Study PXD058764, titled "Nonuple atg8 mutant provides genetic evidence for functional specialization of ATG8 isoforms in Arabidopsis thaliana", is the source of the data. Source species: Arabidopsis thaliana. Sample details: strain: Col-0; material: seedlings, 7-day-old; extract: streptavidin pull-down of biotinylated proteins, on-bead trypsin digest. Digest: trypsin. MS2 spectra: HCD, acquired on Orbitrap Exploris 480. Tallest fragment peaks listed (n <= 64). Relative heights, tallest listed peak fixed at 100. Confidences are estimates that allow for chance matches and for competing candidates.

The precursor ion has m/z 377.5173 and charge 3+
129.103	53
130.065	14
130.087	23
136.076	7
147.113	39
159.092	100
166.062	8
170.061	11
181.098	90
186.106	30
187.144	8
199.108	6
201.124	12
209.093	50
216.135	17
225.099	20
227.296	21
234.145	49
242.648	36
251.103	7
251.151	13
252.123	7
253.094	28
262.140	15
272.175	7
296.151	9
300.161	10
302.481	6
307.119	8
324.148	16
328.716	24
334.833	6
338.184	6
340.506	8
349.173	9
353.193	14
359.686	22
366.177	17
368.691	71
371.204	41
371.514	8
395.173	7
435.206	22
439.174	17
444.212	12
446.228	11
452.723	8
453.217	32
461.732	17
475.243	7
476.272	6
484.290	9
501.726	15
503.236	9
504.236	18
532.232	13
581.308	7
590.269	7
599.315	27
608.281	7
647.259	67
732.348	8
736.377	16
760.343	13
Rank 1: [Glu->pyro-Glu]-EPWHDLHSK
Certainty: 0.75
Close rivals: another sequence or form, 0.25
Measured neutral mass: 1129.530 Da
Explained peaks: {"147.113": "y1", "234.145": "y2", "371.204": "y3", "186.106": "y3²⁺", "484.290": "y4", "242.648": "y4²⁺", "599.315": "y5", "300.161": "y5²⁺", "736.377": "y6", "368.691": "y6²⁺", "461.732": "y7²⁺", "340.506": "y8³⁺", "209.093": "b2", "395.173": "b3", "532.232": "b4", "647.259": "b5", "760.343": "b6", "129.103": "y1-H2O", "130.087": "y1-NH3", "216.135": "y2-H2O", "353.193": "y3-H2O", "581.308": "y5-H2O", "359.686": "y6-H2O²⁺", "452.723": "y7-H2O²⁺", "453.217": "y7-NH3²⁺", "181.098": "a2", "504.236": "a4", "732.348": "a6", "371.514": "prec-H2O³⁺", "225.099": "internal HS", "251.151": "internal LH", "253.094": "internal HD", "296.151": "internal WH-CO", "324.148": "internal WH", "338.184": "internal LHS", "366.177": "internal HDL", "439.174": "internal WHD", "503.236": "internal HDLH", "159.092": "W immonium"}